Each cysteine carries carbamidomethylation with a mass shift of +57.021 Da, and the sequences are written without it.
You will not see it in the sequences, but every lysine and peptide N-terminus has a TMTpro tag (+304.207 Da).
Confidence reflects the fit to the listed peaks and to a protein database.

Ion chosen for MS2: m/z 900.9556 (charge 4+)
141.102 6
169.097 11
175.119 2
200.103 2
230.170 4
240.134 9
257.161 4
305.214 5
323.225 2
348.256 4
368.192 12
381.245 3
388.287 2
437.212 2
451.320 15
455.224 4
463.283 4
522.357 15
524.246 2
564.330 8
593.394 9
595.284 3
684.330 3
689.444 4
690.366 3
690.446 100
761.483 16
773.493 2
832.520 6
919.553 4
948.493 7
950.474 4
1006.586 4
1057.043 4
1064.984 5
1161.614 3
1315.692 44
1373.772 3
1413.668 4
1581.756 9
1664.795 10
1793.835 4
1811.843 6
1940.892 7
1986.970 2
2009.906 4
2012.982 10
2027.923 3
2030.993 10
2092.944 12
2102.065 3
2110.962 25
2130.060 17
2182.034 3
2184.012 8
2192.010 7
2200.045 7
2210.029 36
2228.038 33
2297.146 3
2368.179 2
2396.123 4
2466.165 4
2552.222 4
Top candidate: SATPATDGRAT(ph)PATEESTVPAAQSSAAPAAK
Estimated probability: 98%
Could also be: none
Mods: phosphorylation on T11; Theoretical neutral mass: 3599.7965 Da; Precursor error: -0.9 ppm; Cleavages seen: 20 of 30; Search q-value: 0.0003; Source protein: CaM kinase-like vesicle-associated protein (Camkv, Q63092); Residues: 428-458; Species: Rattus norvegicus; Residues whose order the peaks leave open: S1-A2, P4-D7, G8-R9, A10-T11, P12-A13, T14-E15, P20-A21, A22-Q23
What each peak is: internal PA-CO at 141.102; internal PA at 169.097; internal AQ at 200.103; internal PAA at 240.134; intact tag at 305.214; internal PAAQ at 368.192; y(5)^2 at 381.245; y(1) at 451.320; internal PAAQS at 455.224; b(2) at 463.283; y(2) at 522.357; b(3) at 564.330; y(3) at 593.394; y(4) at 690.446; y(5) at 761.483; y(6) at 832.520; y(7) at 919.553; b(7) at 948.493; y(8) at 1006.586; b(18)^2 at 1064.984; b(9) at 1161.614; b(11)-H3PO4 at 1315.692; y(12) at 1373.772; b(11) at 1413.668; b(13) at 1581.756; b(14)-H2O at 1664.795; b(15)-H2O at 1793.835; b(15) at 1811.843; b(16) at 1940.892; b(17)-H2O at 2009.906; b(17) at 2027.923; b(18)-H3PO4 at 2030.993; b(18)-H2O at 2110.962; b(19)-H3PO4 at 2130.060; a(19) at 2200.045; b(19)-H2O at 2210.029; b(19) at 2228.038; b(21) at 2396.123

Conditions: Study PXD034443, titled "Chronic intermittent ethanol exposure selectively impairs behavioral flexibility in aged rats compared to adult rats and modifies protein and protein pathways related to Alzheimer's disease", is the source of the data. Derived from Rattus norvegicus. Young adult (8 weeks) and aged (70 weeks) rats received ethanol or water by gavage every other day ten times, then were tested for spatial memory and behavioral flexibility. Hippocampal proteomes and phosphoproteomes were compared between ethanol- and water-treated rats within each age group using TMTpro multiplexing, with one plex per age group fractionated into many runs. Recorded for this sample: material: hippocampus; time: aged (70 weeks old at start); extract: phosphopeptide enrichment; tmt mix: ethanol gavage and water gavage rats; fraction: 5. enzyme=trypsin. Run on Q Exactive HF.